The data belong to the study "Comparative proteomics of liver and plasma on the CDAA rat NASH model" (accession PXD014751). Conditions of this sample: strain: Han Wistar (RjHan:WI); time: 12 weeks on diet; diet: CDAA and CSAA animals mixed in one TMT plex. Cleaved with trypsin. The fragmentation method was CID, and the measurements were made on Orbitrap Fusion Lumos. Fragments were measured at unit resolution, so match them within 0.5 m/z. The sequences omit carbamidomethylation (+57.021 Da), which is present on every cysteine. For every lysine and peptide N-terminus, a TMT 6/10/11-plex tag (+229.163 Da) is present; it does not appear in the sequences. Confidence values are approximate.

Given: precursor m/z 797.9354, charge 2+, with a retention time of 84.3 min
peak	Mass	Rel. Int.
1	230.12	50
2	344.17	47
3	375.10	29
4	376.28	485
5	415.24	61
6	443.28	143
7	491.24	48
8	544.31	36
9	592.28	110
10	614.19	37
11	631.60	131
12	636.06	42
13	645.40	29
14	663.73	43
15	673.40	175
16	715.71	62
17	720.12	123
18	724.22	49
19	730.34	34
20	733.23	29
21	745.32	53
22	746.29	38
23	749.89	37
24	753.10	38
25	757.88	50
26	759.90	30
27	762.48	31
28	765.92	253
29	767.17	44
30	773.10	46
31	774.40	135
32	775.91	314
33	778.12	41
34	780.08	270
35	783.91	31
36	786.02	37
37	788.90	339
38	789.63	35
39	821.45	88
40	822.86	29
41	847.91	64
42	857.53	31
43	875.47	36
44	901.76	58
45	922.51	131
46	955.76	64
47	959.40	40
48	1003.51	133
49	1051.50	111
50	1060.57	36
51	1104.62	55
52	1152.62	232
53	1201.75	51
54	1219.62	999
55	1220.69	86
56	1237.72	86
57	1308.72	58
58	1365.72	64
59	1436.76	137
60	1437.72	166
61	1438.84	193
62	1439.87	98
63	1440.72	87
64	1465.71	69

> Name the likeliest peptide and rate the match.
GGVTETTQTDK - confident

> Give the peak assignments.
mz,ion
376.28,y1
491.24,y2
592.28,y3
821.45,y5
922.51,y6
1051.50,y7
1152.62,y8
1308.72,y10
344.17,b2
443.28,b3
544.31,b4
673.40,b5
774.40,b6
875.47,b7
1003.51,b8
1104.62,b9
1219.62,b10
857.53,b7-H2O
415.24,a3
645.40,a5
788.90,p-H2O^2+
1220.69,b10 13C

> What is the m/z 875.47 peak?
m/z 875.47 corresponds to b7, i.e. the first 7 residues (GGVTETT), charge 1+.

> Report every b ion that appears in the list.
b2, b3, b4, b5, b6, b7, b8, b9 and b10.

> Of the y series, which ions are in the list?
y1, y2, y3, y5, y6, y7, y8 and y10.